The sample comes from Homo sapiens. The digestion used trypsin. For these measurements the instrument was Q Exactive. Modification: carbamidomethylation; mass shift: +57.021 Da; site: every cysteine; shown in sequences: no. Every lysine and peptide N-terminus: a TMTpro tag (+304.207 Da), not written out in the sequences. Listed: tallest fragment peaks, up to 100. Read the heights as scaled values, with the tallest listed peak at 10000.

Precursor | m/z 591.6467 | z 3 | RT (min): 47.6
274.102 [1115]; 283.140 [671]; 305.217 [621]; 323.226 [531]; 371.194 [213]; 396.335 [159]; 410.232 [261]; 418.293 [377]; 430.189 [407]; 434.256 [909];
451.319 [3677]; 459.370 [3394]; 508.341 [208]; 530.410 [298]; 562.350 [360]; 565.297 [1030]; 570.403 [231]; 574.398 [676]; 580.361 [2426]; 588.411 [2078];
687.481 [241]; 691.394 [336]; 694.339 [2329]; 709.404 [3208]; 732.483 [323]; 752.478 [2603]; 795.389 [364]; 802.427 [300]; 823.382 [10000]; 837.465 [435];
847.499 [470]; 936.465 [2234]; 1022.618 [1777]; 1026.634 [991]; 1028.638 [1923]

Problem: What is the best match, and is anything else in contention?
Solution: EMEELQEEK
Estimated probability: 99%

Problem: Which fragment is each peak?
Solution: 451.319 [y1+ +K] | 580.361 [y2+ +E] | 709.404 [y3+ +E] | 837.465 [y4+ +Q] | 434.256 [b1+ +E] | 565.297 [b2+ +M] | 694.339 [b3+ +E] | 823.382 [b4+ +E] | 936.465 [b5+ +L] | 562.350 [y2-H2O+] | 691.394 [y3-H2O+] | 410.232 [y4-H2O++] | 795.389 [a4+] | 371.194 [int. ELQ]